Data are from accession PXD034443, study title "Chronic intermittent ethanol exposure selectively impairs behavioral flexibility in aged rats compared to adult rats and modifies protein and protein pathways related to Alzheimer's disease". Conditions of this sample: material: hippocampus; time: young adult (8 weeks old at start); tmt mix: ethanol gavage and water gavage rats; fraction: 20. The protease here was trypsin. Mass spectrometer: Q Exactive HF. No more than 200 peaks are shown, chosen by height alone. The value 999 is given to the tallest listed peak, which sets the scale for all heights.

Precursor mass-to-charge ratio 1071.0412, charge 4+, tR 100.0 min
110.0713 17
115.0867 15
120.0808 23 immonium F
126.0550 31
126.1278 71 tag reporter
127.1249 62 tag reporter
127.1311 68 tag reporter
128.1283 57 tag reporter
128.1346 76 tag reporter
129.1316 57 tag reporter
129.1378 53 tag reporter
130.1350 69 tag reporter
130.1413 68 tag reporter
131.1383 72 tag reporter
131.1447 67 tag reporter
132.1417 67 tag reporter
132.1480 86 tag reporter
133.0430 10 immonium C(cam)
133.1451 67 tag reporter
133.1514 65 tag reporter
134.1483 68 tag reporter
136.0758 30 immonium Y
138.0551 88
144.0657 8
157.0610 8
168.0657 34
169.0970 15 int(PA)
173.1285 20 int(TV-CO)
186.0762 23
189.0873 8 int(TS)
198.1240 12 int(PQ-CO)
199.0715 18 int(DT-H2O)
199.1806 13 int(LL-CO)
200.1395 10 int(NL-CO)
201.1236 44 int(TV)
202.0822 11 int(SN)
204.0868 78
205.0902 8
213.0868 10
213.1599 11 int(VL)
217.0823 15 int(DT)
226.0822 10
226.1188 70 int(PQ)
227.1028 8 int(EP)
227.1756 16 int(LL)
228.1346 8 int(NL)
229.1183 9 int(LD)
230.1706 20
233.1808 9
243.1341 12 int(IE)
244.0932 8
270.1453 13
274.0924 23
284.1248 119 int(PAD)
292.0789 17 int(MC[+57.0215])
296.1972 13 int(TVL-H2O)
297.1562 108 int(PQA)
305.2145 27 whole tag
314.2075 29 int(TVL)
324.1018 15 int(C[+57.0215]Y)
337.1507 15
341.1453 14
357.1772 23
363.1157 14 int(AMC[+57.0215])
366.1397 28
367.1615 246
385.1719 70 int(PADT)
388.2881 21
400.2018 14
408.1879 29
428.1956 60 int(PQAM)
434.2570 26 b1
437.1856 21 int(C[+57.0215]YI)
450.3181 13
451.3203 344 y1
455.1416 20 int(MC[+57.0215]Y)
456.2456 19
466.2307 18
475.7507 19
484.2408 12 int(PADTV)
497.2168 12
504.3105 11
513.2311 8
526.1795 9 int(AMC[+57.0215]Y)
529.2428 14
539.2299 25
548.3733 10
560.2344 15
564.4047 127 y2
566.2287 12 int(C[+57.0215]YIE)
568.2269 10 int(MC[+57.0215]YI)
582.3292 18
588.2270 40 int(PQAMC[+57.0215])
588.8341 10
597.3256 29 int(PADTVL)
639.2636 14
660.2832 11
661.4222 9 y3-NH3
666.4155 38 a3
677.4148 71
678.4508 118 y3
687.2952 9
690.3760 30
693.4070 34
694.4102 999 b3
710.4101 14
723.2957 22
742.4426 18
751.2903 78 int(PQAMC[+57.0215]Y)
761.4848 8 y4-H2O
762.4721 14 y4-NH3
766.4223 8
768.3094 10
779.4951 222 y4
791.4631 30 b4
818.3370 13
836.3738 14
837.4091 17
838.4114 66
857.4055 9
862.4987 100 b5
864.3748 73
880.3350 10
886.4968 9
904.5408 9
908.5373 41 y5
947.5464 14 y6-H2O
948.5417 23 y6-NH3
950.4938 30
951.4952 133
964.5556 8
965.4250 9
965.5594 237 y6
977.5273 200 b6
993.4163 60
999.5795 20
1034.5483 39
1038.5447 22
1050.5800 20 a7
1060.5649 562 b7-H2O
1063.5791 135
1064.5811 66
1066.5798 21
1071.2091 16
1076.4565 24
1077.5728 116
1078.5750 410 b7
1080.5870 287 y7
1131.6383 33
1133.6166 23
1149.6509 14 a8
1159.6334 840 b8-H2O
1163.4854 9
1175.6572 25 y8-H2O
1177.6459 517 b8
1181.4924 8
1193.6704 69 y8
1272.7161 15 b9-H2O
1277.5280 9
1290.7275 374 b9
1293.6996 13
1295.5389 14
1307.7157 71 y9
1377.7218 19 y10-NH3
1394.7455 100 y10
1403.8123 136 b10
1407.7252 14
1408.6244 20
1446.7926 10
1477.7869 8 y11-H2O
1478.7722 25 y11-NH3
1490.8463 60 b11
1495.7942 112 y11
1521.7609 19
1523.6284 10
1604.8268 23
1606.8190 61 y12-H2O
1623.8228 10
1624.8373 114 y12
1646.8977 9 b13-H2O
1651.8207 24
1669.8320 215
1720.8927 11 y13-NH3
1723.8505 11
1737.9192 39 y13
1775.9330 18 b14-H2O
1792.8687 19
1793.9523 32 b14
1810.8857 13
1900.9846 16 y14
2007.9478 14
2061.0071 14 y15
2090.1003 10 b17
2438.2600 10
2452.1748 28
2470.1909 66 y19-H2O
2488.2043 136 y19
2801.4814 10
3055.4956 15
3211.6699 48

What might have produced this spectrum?
[+304.2071]-EFIPADTVLLSSSEPQAMC[+57.0215]YIETSNLDGETNLK[+304.2071] 0.99